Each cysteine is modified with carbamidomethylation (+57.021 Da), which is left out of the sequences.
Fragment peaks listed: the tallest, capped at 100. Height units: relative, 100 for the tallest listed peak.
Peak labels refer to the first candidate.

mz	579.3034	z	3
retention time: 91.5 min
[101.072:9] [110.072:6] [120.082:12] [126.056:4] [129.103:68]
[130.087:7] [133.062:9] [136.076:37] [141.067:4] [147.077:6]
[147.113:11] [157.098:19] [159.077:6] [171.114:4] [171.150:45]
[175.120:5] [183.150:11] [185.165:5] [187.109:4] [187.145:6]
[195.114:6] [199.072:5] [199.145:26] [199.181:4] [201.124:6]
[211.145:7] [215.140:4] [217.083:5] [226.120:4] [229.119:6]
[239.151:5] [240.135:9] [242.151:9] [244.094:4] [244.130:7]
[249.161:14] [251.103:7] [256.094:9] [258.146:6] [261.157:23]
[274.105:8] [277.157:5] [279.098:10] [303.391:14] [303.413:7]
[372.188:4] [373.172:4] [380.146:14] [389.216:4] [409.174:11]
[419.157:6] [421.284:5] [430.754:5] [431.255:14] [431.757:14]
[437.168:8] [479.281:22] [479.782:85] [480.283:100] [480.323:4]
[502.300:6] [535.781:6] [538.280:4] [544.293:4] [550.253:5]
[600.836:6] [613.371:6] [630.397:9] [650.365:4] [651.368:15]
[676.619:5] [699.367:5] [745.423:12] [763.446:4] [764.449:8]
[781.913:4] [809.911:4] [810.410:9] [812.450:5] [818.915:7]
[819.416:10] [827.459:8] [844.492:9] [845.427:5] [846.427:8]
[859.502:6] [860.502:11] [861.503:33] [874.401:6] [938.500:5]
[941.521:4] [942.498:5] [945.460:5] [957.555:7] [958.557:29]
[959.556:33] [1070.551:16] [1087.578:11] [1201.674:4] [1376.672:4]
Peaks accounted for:
101.07 → immonium Q
129.10 → a2
133.06 → y1
136.08 → immonium Y
157.10 → b2
195.11 → y3^2+
240.14 → b3-H2O
244.13 → y2-NH3
256.09 → GTD-H2O internal
258.15 → b3
261.16 → y2
274.11 → GTD internal
372.19 → y3-NH3
373.17 → b4
380.15 → TDY internal
389.22 → y3
437.17 → GTDY internal
502.30 → y4
535.78 → y9-NH3^2+
544.29 → y9^2+
600.84 → y10^2+
613.37 → y5-NH3
630.40 → y5
745.42 → y6
809.91 → y14-H2O^2+
810.41 → y14-NH3^2+
818.92 → y14^2+
819.42 → y14^2+ isotope
827.46 → y7-NH3
844.49 → y7
874.40 → b8-H2O
942.50 → y8-NH3
1070.55 → y9-NH3
1087.58 → y9
Candidate: VGTDYIQDVDKLQKN (0.99)
PTMs: none
Elemental formula: C75H122N20O27
Cleavages seen: 13 of 14
Protein match: GEO09659p1 (Dmel\CG13220, Q6NP72)
Protein positions: 139-153
Measured neutral mass: 1734.888 Da
Residues whose order the peaks leave open: Q7-D8

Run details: Origin (species): Drosophila melanogaster. The proteins underwent trypsin digestion. Fragmentation by HCD.